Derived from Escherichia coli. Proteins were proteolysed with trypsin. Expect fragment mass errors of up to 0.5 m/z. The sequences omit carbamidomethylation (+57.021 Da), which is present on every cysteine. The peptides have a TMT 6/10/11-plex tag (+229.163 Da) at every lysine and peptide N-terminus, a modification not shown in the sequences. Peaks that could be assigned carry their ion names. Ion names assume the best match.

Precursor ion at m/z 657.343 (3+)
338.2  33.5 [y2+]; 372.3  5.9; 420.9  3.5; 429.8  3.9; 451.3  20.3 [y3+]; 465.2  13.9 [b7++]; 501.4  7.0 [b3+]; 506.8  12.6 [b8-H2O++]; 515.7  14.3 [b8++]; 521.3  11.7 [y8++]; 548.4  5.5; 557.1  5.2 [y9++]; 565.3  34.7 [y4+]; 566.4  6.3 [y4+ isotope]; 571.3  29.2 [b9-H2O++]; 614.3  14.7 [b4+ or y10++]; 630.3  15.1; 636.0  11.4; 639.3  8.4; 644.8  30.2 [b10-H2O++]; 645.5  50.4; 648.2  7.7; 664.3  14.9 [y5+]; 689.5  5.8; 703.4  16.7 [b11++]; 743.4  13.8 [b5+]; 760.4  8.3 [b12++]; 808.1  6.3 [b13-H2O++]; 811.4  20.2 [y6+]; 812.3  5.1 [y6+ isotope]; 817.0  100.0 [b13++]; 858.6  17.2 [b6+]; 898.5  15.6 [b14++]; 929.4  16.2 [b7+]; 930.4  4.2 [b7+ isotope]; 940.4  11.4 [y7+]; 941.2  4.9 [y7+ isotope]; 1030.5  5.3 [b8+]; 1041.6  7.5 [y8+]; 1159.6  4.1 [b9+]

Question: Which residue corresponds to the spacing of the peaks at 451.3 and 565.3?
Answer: The two peaks differ by 114.0; this matches asparagine (N), residue mass 114.0.

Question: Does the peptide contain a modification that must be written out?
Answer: Yes. Mods: oxidation on M10.

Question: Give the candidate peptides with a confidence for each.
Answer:
1. VATLEDATEM[Oxidation]VNLYR (very high)